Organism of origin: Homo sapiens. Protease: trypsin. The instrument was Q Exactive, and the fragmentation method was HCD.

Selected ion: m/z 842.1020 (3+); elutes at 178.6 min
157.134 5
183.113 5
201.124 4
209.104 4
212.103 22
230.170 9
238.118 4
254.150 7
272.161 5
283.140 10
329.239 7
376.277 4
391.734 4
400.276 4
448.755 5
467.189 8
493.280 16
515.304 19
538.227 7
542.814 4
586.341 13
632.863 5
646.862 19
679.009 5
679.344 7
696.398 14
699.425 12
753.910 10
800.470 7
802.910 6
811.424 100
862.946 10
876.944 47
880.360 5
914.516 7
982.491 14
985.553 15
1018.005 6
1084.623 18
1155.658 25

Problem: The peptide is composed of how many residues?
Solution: Number of residues: 23.

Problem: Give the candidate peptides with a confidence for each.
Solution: [TMT6plex]-VADALTNAVAHVDDMPNALSALS
Confidence: secure, 99%

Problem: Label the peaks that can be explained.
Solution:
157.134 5 none
183.113 5 none
201.124 4 y2-H2O
209.104 4 int AH
212.103 22 int PN
230.170 9 cleaved tag
238.118 4 none
254.150 7 none
272.161 5 y3-H2O
283.140 10 int PNA
329.239 7 b1
376.277 4 none
391.734 4 none
400.276 4 b2
448.755 5 none
467.189 8 int HVDD
493.280 16 none
515.304 19 b3
538.227 7 none
542.814 4 none
586.341 13 b4
632.863 5 none
646.862 19 b11++
679.009 5 none
679.344 7 none
696.398 14 b12++
699.425 12 b5
753.910 10 b13++
800.470 7 b6
802.910 6 b14-NH3++
811.424 100 b14++
862.946 10 none
876.944 47 b15++
880.360 5 none
914.516 7 b7
982.491 14 b17++
985.553 15 b8
1018.005 6 b18++
1084.623 18 b9
1155.658 25 b10

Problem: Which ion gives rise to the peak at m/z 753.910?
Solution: The ion observed at m/z 753.910 is b13++. It represents the first 13 residues (VADALTNAVAHVD), charge 2+.

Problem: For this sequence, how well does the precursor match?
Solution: m/z calculated: 842.1020. Resulting error: 0.0 ppm.

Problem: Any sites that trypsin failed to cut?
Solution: Count: 0.